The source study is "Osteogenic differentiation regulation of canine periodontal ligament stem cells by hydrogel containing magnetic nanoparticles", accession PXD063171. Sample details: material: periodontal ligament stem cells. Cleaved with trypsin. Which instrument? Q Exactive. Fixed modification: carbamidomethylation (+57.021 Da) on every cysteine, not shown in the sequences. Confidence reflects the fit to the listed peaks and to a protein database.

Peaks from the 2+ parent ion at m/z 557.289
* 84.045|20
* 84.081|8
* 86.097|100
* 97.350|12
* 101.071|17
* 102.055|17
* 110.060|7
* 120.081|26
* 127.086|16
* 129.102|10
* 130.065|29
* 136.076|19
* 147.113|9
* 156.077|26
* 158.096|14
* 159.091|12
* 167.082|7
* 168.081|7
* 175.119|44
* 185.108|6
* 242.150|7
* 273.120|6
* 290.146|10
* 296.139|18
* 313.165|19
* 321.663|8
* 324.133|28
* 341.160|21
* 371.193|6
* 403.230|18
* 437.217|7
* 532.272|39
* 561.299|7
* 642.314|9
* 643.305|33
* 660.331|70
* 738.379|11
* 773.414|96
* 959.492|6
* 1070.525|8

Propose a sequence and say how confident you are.
[Delta:H(2)C(2)]-QWLQEIDR (confidence 85%)

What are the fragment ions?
{"immonium E-H2O": 84.045, "immonium L/I": 86.097, "immonium Q": 101.071, "immonium E": 102.055, "a1": 127.086, "immonium W": 159.091, "y1": 175.119, "internal-LQ": 242.150, "y2-NH3": 273.120, "y2": 290.146, "a2": 313.165, "y5-H2O++": 321.663, "b2-NH3": 324.133, "b2": 341.160, "internal-LQE": 371.193, "y3": 403.230, "b3-NH3": 437.217, "y4": 532.272, "y5-H2O": 642.314, "y5-NH3": 643.305, "y5": 660.331, "y6": 773.414, "y7": 959.492}

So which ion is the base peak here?
The peak at m/z 86.097 is the ion immonium L/I, which here means the immonium ion of leucine or isoleucine.

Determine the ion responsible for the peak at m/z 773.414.
The signal at m/z 773.414 corresponds to y6, namely the last 6 residues (LQEIDR), charge 1+.